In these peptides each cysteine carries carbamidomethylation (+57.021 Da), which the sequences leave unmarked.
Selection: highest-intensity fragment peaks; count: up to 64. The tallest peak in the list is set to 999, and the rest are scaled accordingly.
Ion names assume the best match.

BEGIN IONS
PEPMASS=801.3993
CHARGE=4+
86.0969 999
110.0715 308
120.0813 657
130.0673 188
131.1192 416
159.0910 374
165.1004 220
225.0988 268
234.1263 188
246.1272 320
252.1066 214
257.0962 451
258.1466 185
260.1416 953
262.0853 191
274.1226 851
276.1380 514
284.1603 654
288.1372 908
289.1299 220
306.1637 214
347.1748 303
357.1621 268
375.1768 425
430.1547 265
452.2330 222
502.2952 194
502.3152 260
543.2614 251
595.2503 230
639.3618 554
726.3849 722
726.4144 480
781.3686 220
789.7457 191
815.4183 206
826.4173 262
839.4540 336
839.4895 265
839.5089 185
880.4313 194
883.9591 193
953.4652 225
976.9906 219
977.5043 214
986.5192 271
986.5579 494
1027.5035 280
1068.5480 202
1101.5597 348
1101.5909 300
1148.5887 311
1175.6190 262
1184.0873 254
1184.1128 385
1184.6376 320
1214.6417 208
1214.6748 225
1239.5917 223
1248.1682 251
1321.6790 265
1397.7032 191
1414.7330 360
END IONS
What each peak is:
| m/z | ion |
|---|---|
| 86.10 | Imm-L/I |
| 260.14 | TW-28 internal |
| 288.14 | TW internal |
| 274.12 | b2 |
| 726.38 | y6 |
| 120.08 | Imm-F |
| 639.36 | y5 |
| 276.14 | FQ internal |
| 986.56 | y8 |
| 375.18 | b3 |
| 1184.11 | y21^2+ |
| 159.09 | Imm-W |
| 1414.73 | y12 |
| 1101.56 | y9 |
| 246.13 | a2 |
| 1148.59 | y20^2+ |
| 110.07 | Imm-H |
| 347.17 | a3 |
| 1027.50 | y18^2+ |
| 225.10 | HS internal |
| 357.16 | b3-18 |
| 839.49 | y7 |
| 1321.68 | y23^2+ |
| 976.99 | y17^2+ |
| 1214.64 | y10 |
| 815.42 | y14^2+ |
| 502.30 | y4 |
| 883.96 | y15^2+ |
| 262.09 | CT internal |
| 789.75 | y21^3+ |
| 1397.70 | y12-17 |
| 258.15 | y2-17 |
Top hit: ICTWFQAELTSVHSQAELDFLSHNLQK (confidence 0.99)
Modified residues: only the fixed ones | Calculated mass: 3201.5553 Da | Error: +4.0 ppm | Explained intensity: 61% | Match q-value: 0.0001 | Species: Homo sapiens | Stretches of unproven order: I1-C2, F5-Q6, E8-L9, S11-V12, S14-Q15, A16-E17, N24-K27

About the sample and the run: The sample comes from Homo sapiens. The digest was prepared with trypsin. MS used: TripleTOF 5600.